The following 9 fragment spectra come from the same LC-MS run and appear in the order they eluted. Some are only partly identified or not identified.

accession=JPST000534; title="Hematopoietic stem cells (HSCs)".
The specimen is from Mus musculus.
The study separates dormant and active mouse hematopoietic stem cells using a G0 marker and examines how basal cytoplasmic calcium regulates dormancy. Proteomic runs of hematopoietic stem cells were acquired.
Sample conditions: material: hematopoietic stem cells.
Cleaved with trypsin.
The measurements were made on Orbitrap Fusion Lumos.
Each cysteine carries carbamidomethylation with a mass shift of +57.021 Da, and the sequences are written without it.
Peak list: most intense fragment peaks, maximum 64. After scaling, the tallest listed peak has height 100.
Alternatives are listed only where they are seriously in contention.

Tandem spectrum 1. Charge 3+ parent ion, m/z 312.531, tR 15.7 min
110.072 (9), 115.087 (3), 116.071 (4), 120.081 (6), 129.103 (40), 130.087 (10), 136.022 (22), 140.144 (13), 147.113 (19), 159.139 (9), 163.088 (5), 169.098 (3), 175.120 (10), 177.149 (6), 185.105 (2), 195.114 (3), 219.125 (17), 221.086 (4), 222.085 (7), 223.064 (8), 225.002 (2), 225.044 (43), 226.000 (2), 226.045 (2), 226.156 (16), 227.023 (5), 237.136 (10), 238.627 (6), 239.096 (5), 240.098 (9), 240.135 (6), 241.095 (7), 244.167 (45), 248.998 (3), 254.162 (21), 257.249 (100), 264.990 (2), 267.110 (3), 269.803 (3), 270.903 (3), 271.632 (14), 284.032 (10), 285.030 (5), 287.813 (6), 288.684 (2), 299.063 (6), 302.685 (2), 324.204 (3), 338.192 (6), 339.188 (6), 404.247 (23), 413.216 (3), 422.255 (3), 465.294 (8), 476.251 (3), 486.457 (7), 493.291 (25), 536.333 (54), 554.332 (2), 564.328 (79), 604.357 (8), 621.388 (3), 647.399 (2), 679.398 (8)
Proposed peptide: no peptide assigned
Neutral mass: 934.571 Da

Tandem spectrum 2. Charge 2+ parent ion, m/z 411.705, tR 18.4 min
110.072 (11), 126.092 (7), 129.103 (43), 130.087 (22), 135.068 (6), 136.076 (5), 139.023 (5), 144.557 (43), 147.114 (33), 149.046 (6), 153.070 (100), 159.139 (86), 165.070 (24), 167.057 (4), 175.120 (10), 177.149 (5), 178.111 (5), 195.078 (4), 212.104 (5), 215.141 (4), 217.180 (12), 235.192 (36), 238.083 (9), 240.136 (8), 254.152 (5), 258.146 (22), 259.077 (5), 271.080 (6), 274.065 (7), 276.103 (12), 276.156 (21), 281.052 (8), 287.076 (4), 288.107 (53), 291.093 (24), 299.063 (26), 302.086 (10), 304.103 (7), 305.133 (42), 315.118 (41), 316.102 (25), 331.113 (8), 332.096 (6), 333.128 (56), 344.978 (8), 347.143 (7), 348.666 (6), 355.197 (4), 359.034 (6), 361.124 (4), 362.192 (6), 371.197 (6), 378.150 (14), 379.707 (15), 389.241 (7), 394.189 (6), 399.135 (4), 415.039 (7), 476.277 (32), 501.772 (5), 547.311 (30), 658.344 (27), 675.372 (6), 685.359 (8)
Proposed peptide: M[+15.9949]QASIEK
ID confidence: firm, 99%
Close rivals: none close
Monoisotopic mass: 821.3953 Da
Neutral mass: 821.395 Da
Explained peaks: 147.114 (y1+); 276.156 (y2+); 389.241 (y3+); 476.277 (y4+); 547.311 (y5+); 675.372 (y6+); 276.103 (b2+); 347.143 (b3+); 129.103 (y1-H2O+); 130.087 (y1-NH3+); 258.146 (y2-H2O+); 658.344 (y6-NH3+); 212.104 (b2-CH4SO+); 259.077 (b2-NH3+); 379.707 (parent-CH4SO++)

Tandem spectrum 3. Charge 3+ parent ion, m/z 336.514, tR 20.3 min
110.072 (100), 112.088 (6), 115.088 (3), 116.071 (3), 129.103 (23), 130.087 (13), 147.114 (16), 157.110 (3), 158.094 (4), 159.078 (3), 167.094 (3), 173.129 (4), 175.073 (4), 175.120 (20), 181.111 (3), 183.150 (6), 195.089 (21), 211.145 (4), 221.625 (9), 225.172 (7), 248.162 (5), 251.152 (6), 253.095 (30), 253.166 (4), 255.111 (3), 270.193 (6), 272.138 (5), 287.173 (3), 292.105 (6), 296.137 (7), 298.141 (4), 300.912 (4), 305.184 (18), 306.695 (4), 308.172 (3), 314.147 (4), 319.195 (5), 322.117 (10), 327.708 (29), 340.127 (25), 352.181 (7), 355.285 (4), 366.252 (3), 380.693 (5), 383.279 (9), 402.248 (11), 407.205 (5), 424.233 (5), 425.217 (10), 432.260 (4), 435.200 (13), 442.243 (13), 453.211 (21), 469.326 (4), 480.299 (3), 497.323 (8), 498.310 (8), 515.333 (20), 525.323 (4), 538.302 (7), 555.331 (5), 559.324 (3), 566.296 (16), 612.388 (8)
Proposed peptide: HDSLLHGTK
ID confidence: firm, 99%
Close rivals: none close
Monoisotopic mass: 1006.5196 Da
Neutral mass: 1006.520 Da
Explained peaks: 147.114 (y1+); 248.162 (y2+); 305.184 (y3+); 442.243 (y4+); 221.625 (y4++); 555.331 (y5+); 253.095 (b2+); 340.127 (b3+); 453.211 (b4+); 566.296 (b5+); 352.181 (b6++); 380.693 (b7++); 129.103 (y1-H2O+); 130.087 (y1-NH3+); 116.071 (y2-NH3++); 287.173 (y3-H2O+); 424.233 (y4-H2O+); 425.217 (y4-NH3+); 538.302 (y5-NH3+); 322.117 (b3-H2O+); 435.200 (b4-H2O+); 159.078 (internal GT); 167.094 (internal HG-CO); 195.089 (internal HG); 251.152 (internal LH); 296.137 (internal HGT); 308.172 (internal LHG); 110.072 (immonium H)

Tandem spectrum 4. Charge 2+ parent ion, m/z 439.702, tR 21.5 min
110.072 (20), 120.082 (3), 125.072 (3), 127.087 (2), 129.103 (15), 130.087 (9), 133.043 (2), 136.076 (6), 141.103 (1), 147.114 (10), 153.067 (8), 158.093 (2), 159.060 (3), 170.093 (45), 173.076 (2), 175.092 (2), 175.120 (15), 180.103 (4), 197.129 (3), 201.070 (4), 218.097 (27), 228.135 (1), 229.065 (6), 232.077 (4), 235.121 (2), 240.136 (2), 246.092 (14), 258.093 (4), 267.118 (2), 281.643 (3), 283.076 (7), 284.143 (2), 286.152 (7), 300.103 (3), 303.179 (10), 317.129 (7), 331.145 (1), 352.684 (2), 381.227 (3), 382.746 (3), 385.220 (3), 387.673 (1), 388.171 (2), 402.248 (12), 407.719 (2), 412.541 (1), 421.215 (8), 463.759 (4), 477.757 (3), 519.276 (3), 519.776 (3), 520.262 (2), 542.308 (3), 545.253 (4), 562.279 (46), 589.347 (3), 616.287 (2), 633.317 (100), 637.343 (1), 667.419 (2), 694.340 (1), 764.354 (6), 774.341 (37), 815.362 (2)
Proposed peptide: NMACVQR
ID confidence: firm, 99%
Close rivals: none close
Monoisotopic mass: 877.3898 Da
Neutral mass: 877.389 Da
Explained peaks: 175.120 (y1+); 303.179 (y2+); 402.248 (y3+); 562.279 (y4+); 281.643 (y4++); 633.317 (y5+); 764.354 (y6+); 246.092 (b2+); 317.129 (b3+); 158.093 (y1-NH3+); 286.152 (y2-NH3+); 385.220 (y3-NH3+); 545.253 (y4-NH3+); 616.287 (y5-NH3+); 229.065 (b2-NH3+); 300.103 (b3-NH3+); 218.097 (a2+); 228.135 (internal VQ); 232.077 (internal AC); 331.145 (internal ACV); 133.043 (immonium C(cam))

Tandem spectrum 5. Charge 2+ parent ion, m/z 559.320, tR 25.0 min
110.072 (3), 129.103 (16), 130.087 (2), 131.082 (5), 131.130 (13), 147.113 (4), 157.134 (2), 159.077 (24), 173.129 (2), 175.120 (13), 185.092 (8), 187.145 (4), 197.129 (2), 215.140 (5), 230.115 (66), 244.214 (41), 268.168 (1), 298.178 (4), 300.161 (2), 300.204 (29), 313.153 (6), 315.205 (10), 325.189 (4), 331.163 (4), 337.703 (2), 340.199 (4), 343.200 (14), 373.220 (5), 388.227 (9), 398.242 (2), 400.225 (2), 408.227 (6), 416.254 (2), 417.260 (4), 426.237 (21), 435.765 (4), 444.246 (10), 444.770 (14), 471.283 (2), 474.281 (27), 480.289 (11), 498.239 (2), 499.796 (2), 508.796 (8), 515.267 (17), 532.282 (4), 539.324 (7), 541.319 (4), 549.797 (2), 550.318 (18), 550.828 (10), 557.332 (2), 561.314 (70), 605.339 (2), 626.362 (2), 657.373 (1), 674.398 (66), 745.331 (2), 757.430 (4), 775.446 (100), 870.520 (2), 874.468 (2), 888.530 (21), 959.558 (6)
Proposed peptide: TGALTLSGGGKR
ID confidence: firm, 99%
Close rivals: none close
Monoisotopic mass: 1116.6251 Da
Neutral mass: 1116.625 Da
Explained peaks: 175.120 (y1+); 417.260 (y4+); 474.281 (y5+); 561.314 (y6+); 674.398 (y7+); 337.703 (y7++); 775.446 (y8+); 388.227 (y8++); 888.530 (y9+); 444.770 (y9++); 480.289 (y10++); 508.796 (y11++); 159.077 (b2+); 230.115 (b3+); 343.200 (b4+); 444.246 (b5+); 557.332 (b6+); 657.373 (y7-NH3+); 757.430 (y8-H2O+); 870.520 (y9-H2O+); 435.765 (y9-H2O++); 471.283 (y10-H2O++); 499.796 (y11-H2O++); 325.189 (b4-H2O+); 426.237 (b5-H2O+); 539.324 (b6-H2O+); 131.082 (a2+); 315.205 (a4+); 416.254 (a5+); 550.318 (parent-H2O++); 187.145 (internal LT-CO); 197.129 (internal LT-H2O); 215.140 (internal LT)

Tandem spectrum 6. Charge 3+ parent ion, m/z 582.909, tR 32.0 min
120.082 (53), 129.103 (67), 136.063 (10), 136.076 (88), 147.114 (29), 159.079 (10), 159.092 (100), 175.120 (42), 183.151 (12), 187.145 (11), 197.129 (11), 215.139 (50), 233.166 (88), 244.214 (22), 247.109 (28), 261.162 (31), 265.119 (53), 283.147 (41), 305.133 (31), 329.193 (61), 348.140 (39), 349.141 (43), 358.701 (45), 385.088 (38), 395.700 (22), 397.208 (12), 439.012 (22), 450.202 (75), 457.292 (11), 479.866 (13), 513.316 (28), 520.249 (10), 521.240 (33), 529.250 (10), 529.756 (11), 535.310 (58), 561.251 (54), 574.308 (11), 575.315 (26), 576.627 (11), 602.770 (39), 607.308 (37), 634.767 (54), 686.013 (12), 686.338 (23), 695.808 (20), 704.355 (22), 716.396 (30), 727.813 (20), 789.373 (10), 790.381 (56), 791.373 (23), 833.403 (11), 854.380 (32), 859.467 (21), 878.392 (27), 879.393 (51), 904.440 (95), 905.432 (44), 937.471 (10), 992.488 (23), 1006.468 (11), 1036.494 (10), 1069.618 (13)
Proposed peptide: EYWM[+15.9949]DSEGEM[+15.9949]KPGR
ID confidence: firm, 99%
Close rivals: none close
Monoisotopic mass: 1745.7025 Da
Neutral mass: 1745.705 Da
Explained peaks: 175.120 (y1+); 329.193 (y3+); 457.292 (y4+); 790.381 (y7+); 395.700 (y7++); 1006.468 (y9+); 561.251 (y10++); 634.767 (y11++); 727.813 (y12++); 529.250 (y10-CH4SO++); 602.770 (y11-CH4SO++); 695.808 (y12-CH4SO++); 265.119 (a2+); 136.076 (immonium Y); 159.092 (immonium W); 529.756 (y10-CH4SO++ iso1)

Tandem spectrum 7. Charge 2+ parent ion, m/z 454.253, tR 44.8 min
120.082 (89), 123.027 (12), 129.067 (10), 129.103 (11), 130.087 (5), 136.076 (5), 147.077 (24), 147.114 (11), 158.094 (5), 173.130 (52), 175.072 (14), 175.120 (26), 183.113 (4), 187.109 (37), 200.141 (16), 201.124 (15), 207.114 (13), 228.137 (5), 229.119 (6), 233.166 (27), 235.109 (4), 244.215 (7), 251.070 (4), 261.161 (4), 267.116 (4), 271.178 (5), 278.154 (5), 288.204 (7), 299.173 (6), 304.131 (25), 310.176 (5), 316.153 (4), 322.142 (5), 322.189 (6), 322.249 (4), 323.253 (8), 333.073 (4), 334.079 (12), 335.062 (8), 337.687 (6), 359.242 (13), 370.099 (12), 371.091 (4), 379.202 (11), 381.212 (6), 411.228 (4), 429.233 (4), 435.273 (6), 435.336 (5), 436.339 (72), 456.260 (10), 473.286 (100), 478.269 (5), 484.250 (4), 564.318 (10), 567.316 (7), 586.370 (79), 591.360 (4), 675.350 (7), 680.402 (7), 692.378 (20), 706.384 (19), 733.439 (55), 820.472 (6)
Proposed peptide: SSFINALR
ID confidence: firm, 99%
Close rivals: none close
Monoisotopic mass: 906.4923 Da
Neutral mass: 906.491 Da
Explained peaks: 175.120 (y1+); 288.204 (y2+); 359.242 (y3+); 473.286 (y4+); 586.370 (y5+); 733.439 (y6+); 820.472 (y7+); 175.072 (b2+); 322.142 (b3+); 158.094 (y1-NH3+); 271.178 (y2-NH3+); 456.260 (y4-NH3+); 304.131 (b3-H2O+); 147.077 (a2+); 200.141 (internal IN-CO); 207.114 (internal SF-CO); 228.137 (internal IN); 233.166 (internal FI-CO); 235.109 (internal SF); 261.161 (internal FI); 299.173 (internal INA); 120.082 (immonium F)

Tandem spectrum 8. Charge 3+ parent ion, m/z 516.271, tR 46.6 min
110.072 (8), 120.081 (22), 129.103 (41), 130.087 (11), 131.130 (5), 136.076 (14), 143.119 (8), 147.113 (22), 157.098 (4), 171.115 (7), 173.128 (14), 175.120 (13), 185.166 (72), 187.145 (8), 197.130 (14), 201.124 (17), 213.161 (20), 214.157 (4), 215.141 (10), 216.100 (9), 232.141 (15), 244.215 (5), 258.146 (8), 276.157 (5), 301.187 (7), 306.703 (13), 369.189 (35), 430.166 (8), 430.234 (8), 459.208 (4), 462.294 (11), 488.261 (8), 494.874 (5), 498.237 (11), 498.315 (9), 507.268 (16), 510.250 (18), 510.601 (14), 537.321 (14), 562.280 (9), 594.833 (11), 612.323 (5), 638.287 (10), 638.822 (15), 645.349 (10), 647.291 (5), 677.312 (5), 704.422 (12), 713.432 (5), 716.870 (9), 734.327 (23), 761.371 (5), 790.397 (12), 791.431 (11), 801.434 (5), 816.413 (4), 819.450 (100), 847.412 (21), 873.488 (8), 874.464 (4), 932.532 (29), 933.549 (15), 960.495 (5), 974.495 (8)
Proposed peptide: QETDSLLNKIEEK
ID confidence: good, 90%
Close rivals: none close
Monoisotopic mass: 1545.7886 Da
Neutral mass: 1545.791 Da
Explained peaks: 147.113 (y1+); 276.157 (y2+); 873.488 (y7+); 537.321 (y9++); 594.833 (y10++); 645.349 (y11++); 129.103 (y1-H2O+); 130.087 (y1-NH3+); 258.146 (y2-H2O+); 510.601 (parent-NH3+++)
Probable co-eluting peptide: LGVTNTIISHYDGR (3+, m/z 515.94): 171.115 (b2+); 175.120 (y1+); 232.141 (y2+); 647.291 (y5+); 734.327 (y6+); 847.412 (y7+); 960.495 (y8+)

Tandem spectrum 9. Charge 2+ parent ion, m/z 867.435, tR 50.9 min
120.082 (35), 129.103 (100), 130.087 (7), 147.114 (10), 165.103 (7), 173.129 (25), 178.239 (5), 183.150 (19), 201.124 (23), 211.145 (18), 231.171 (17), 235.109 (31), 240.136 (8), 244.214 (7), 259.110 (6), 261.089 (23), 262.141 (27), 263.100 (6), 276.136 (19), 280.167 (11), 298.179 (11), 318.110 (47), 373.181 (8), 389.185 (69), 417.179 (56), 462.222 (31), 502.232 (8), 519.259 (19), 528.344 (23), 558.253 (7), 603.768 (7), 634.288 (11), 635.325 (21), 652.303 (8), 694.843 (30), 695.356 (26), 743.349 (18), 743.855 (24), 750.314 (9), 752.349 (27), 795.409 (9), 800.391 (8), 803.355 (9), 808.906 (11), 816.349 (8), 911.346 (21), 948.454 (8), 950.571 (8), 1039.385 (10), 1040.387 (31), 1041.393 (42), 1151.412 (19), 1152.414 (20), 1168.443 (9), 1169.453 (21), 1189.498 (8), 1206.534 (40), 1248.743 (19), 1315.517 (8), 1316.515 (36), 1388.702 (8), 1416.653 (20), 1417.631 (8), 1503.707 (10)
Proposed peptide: DFKQDGEKEEPLSIV
ID confidence: firm, 99%
Close rivals: none close
Monoisotopic mass: 1732.8519 Da
Neutral mass: 1732.855 Da
Explained peaks: 231.171 (y2+); 528.344 (y5+); 263.100 (b2+); 519.259 (b4+); 634.288 (b5+); 948.454 (b8+); 1206.534 (b10+); 603.768 (b10++); 652.303 (b11++); 1416.653 (b12+); 1503.707 (b13+); 752.349 (b13++); 808.906 (b14++); 373.181 (b3-H2O+); 502.232 (b4-NH3+); 1189.498 (b10-NH3+); 743.349 (b13-H2O++); 743.855 (b13-NH3++); 800.391 (b14-NH3++); 235.109 (a2+); 280.167 (internal PLS-H2O); 298.179 (internal PLS); 120.082 (immonium F)